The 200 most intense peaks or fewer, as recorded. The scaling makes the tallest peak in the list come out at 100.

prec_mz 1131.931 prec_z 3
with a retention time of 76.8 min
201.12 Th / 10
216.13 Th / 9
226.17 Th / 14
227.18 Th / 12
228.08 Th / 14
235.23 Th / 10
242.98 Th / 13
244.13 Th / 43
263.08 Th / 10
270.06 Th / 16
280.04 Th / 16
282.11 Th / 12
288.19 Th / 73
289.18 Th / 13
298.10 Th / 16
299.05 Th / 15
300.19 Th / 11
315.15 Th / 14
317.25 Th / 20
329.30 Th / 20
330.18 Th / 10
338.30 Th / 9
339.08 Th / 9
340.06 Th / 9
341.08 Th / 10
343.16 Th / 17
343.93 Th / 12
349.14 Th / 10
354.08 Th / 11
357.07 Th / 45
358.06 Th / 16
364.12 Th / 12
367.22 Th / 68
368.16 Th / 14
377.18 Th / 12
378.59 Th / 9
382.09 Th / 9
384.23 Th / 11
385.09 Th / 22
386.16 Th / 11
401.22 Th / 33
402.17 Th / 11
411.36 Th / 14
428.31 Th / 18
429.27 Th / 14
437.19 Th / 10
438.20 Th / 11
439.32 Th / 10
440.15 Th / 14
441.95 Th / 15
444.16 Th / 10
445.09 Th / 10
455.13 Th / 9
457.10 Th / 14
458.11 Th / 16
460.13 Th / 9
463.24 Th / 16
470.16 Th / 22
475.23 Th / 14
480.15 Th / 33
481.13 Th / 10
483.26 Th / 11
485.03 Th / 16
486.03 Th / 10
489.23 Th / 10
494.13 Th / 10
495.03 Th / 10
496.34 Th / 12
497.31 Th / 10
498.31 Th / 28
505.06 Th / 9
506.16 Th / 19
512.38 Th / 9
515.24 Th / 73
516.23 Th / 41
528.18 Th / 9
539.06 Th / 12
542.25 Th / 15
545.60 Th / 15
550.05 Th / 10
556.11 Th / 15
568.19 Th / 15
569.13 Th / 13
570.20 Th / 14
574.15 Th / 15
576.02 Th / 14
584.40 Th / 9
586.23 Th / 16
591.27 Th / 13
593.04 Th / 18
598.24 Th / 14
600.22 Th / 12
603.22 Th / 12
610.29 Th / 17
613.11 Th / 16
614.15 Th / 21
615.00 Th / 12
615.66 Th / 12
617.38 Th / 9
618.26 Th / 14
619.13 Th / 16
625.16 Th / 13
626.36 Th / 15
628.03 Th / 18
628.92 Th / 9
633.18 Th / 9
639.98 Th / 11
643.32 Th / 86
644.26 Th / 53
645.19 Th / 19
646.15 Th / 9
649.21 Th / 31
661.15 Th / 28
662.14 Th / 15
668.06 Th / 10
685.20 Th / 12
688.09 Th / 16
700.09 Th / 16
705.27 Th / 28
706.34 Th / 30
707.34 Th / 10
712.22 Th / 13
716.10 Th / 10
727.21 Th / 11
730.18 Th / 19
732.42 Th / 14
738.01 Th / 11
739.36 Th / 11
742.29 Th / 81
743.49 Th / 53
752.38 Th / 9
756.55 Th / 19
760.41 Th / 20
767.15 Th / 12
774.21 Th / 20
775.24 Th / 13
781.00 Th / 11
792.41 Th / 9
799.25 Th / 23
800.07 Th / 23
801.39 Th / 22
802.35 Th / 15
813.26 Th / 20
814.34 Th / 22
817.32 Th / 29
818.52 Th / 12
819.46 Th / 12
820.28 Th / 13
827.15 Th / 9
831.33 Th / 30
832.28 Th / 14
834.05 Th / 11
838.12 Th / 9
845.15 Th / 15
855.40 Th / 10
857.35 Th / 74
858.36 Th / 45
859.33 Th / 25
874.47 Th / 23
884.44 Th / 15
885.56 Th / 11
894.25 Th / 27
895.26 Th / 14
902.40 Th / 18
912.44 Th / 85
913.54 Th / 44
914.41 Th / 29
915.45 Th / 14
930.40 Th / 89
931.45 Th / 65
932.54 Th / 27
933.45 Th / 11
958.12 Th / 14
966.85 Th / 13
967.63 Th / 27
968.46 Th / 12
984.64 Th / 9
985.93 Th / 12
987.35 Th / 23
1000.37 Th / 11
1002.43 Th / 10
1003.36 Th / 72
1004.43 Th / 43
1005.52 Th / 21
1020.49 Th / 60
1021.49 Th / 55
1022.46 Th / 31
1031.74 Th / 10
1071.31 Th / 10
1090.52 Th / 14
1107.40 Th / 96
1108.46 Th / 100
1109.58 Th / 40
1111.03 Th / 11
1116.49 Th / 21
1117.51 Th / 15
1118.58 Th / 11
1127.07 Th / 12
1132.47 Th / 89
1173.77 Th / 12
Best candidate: ISVQGTGMGVPSISIYVNELIQSYDVQNLIR - confident
Molecular formula: C150H245N39O48S
Theoretical neutral mass: 3392.7650 Da
Intensity explained: 21%
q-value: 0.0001
Source protein: Purine nucleoside phosphorylase DeoD-type (deoD, O34925)
Residues: 57-87
Taxon: Bacillus subtilis
Measured neutral mass: 3392.771 Da
Peak annotations:
1107.40: y9
930.40: b10
643.32: y5 or b7
742.29: y6
857.35: y7
288.19: y2
515.24: y4
931.45: b10 isotope
1020.49: y8
858.36: y7 isotope
401.22: y3
831.33: b9
586.23: b6
832.28: b9 isotope
402.17: y3 isotope
201.12: b2 or y3^2

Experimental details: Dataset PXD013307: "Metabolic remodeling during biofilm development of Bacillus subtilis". Sampled organism(s): Bacillus subtilis subsp. subtilis NCIB 3610 = ATCC 6051 = DSM 10. The sample: strain: NCIB 3610; material: pellicle biofilm cells; time: 32 h. Enzymatic digestion was performed using trypsin. Fragment ions were generated by HCD. Fragment m/z values are accurate only to about 0.5.